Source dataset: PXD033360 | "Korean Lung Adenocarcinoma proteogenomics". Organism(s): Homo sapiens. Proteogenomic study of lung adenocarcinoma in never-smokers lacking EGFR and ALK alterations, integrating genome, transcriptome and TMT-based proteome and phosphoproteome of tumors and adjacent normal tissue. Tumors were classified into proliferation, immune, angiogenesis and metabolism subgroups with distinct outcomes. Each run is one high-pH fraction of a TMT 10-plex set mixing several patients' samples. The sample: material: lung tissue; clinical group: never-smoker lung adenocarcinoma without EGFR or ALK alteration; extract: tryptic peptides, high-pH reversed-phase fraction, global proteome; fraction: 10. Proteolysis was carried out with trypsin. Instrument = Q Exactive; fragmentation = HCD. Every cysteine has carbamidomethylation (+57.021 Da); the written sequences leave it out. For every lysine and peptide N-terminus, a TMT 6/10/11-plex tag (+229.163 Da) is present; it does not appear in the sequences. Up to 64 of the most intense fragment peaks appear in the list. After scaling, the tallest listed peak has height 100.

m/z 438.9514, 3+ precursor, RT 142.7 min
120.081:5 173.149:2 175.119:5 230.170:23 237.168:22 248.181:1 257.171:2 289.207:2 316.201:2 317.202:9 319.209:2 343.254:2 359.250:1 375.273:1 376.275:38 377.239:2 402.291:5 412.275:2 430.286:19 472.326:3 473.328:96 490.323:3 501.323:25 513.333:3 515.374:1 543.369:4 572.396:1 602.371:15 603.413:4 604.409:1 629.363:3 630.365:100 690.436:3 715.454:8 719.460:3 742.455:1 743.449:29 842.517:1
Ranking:
1. SIAELVPK [firm, 99%]
Modifications: only the fixed ones
Bond coverage: 7 of 7
Observed mass: 1313.832 Da
Stretches of unproven order: none
Ion assignments: b4 = 630.365, y2 = 473.328, y1 = 376.275, b5 = 743.449, b3 = 501.323, intact tag = 230.170, y2++ = 237.168, b2 = 430.286, a4 = 602.371, b1 = 317.202, a5 = 715.454, a2 = 402.291, b2-H2O = 412.275, a1 = 289.207, y1-NH3 = 359.250, y3 = 572.396, b6 = 842.517